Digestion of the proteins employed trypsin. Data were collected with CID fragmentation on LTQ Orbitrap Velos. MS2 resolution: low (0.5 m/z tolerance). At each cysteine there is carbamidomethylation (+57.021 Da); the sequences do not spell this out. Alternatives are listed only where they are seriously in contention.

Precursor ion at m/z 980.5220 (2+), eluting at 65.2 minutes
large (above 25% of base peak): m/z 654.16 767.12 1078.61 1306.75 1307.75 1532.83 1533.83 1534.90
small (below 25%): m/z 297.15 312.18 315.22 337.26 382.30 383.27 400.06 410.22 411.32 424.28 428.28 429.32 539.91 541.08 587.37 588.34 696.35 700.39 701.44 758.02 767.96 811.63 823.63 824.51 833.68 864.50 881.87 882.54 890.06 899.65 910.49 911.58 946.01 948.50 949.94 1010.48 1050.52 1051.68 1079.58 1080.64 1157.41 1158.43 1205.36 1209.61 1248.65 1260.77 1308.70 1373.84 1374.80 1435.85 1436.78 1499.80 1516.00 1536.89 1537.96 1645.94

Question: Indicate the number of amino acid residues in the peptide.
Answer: Length: 18 residues.

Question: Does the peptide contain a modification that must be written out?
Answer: None.

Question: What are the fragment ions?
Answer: y3 at 424.28, y4 at 587.37, y5 at 700.39, y7 at 910.49, y9 at 1078.61, y9++ at 539.91, y10 at 1209.61, y11 at 1306.75, y11++ at 654.16, y12 at 1435.85, y13 at 1532.83, y13++ at 767.12, y14 at 1645.94, y14++ at 823.63, b4 at 315.22, b5 at 428.28, b9 at 882.54, b11 at 1050.52, b13 at 1260.77, b14 at 1373.84, b15 at 1536.89, b4-H2O at 297.15, b5-H2O at 410.22, b9-H2O at 864.50, b5-H2O iso1 at 411.32, b5 iso1 at 429.32, y5 iso1 at 701.44, b11 iso1 at 1051.68, y9 iso1 at 1079.58, y11 iso1 at 1307.75, y12 iso1 at 1436.78, y13 iso1 at 1533.83, b15 iso1 at 1537.96

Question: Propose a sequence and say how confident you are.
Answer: AATALPEPMPAPILYNYK
Match confidence: 99%